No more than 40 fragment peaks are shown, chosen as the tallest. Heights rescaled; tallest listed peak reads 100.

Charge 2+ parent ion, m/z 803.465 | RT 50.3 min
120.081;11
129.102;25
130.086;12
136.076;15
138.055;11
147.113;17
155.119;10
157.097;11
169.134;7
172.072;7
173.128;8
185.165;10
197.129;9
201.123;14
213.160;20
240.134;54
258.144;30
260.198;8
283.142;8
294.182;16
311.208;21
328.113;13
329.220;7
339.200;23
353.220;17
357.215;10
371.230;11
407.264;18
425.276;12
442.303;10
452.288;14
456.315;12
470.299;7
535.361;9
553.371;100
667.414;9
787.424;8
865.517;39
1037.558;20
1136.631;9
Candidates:
1. VGTVLVGDPTNPPVLK [99%]
Modifications: none
Molecular formula: C73H124N18O22
Monoisotopic mass: 1604.9138 Da
Share of listed intensity explained: 79%
Termini: one end was not made by the enzyme
Identified fragments: 147.113: y(1), 260.198: y(2), 456.315: y(4), 553.371: y(5), 667.414: y(6), 865.517: y(8), 1037.558: y(10), 1136.631: y(11), 157.097: b(2), 258.144: b(3), 357.215: b(4), 470.299: b(5), 130.086: y(1)-NH3, 240.134: b(3)-H2O, 339.200: b(4)-H2O, 452.288: b(5)-H2O, 129.102: a(2), 329.220: a(4), 442.303: a(5), 169.134: internal PV-CO, 173.128: internal TV-CO, 185.165: internal VL-CO, 197.129: internal PV, 201.123: internal TV, 213.160: internal VL, 294.182: internal PPV, 371.230: internal GTVL, 407.264: internal PPVL

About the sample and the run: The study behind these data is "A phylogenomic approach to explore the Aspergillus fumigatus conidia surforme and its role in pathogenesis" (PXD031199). Recorded for this sample: material: conidial surface peptides (trypsin shaving); medium: potato dextrose agar. Proteins were subjected to digestion with trypsin. Acquisition was done on Q Exactive HF.